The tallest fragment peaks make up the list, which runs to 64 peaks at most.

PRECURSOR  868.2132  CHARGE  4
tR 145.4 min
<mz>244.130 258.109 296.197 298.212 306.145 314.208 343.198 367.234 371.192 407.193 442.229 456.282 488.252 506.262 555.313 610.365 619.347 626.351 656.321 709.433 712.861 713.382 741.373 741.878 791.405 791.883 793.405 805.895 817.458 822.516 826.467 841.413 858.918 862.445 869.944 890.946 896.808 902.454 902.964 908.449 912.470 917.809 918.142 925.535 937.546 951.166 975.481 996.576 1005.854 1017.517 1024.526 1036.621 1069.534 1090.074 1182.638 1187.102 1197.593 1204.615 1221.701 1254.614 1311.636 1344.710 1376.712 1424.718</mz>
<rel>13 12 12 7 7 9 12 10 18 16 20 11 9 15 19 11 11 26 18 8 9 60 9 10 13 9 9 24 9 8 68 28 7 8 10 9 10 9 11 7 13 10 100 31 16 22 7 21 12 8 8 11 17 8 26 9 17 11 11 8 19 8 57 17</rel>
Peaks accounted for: 610.365 is y5+, 709.433 is y6+ +V, 822.516 is y7+ +L, 937.546 is y8+ +D, 1036.621 is y9+ +V, 1221.701 is y11+ +NA, 1376.712 is y24++, 918.142 is y24+++, 951.166 is y25+++ +V, 314.208 is b3+ +VIT, 456.282 is b5+ +AA, 619.347 is b6+ +Y, 1344.710 is y24-CH4SO++, 296.197 is b3-H2O+, 367.234 is b4-H2O+, 244.130 is int(TAA), 306.145 is int(AAY), 407.193 is int(TAAY)
Proposed peptide: VITAAYVPVINYHTM(ox)FPDSINAVDLVTSTR(+10)K(+8) (highly likely)
Molecular formula: C144[13C]12H247N33[15N]6O47S
Calculated monoisotopic mass: 3468.8082 Da
Precursor mass error: +4.5 ppm
Intensity explained: 32%
Cleavages seen: 10 of 30
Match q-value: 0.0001
Species: Drosophila melanogaster
Neutral mass: 3468.824 Da

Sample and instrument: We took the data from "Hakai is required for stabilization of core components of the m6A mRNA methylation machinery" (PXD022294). The sample material stems from Drosophila melanogaster. The sample: strain: S2R+; material: cells; silac mix: Hakai knockdown (heavy) vs lacZ control knockdown (light), forward. The protease here was trypsin. Recorded with HCD fragmentation (instrument: Q Exactive Plus).